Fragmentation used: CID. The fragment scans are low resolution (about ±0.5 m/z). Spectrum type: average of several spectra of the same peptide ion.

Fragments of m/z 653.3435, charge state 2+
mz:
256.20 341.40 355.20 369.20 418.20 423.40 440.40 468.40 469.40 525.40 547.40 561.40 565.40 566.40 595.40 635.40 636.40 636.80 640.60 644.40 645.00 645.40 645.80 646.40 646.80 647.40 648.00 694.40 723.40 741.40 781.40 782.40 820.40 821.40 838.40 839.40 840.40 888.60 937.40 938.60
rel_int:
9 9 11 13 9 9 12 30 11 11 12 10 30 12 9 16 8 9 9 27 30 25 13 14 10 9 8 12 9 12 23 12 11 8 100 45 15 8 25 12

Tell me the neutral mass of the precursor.
Mass (neutral) 1304.672 Da, computed as (m/z − 1.00728) × 2.

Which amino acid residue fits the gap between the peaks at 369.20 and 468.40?
A gap of 99.20 fits valine (V), residue mass 99.07.

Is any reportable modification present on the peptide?
None.

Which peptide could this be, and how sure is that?
1. ALALVGSEFQDR 0.99

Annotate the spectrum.
y7 at 838.40, y7 iso1 at 839.40, b5 at 468.40, y4 at 565.40, precursor-H2O 2+ at 644.40, y8 at 937.40, y6 at 781.40, b4 at 369.20, y6 iso1 at 782.40, b8 at 741.40, a5 at 440.40, y8 iso1 at 938.60, y5 at 694.40, y4 iso1 at 566.40, b6 at 525.40, y7-H2O at 820.40, y10 2+ at 561.40, y3 at 418.20, b3 at 256.20, b8-H2O at 723.40, a4 at 341.40, b9 at 888.60